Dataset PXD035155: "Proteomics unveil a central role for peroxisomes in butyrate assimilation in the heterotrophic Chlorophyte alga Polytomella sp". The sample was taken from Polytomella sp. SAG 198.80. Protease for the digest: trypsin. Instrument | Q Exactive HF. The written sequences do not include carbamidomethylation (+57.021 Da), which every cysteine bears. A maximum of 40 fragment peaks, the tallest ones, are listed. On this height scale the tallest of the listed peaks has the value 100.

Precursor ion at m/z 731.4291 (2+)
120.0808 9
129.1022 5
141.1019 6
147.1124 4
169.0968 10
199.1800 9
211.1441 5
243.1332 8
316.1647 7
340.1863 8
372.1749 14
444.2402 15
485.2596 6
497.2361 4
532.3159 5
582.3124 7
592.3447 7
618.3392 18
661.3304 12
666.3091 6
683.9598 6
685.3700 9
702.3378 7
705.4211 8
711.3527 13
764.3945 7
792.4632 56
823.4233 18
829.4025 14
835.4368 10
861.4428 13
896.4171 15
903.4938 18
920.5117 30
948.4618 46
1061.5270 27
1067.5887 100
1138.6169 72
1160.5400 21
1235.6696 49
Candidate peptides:
1) IIPAFQSLNAFLK, 99%
Precursor error: +3.1 ppm
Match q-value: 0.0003
Fragment annotation: 147.1124 -> y1 +K; 592.3447 -> y5; 705.4211 -> y6 +L; 792.4632 -> y7 +S; 920.5117 -> y8 +Q; 1067.5887 -> y9 +F; 1138.6169 -> y10 +A; 1235.6696 -> y11 +P; 618.3392 -> y11++; 129.1022 -> y1-H2O; 903.4938 -> y8-NH3; 199.1800 -> a2; 141.1019 -> PA-CO internal; 169.0968 -> PA internal; 211.1441 -> IP internal; 316.1647 -> PAF internal; 120.0808 -> Imm-F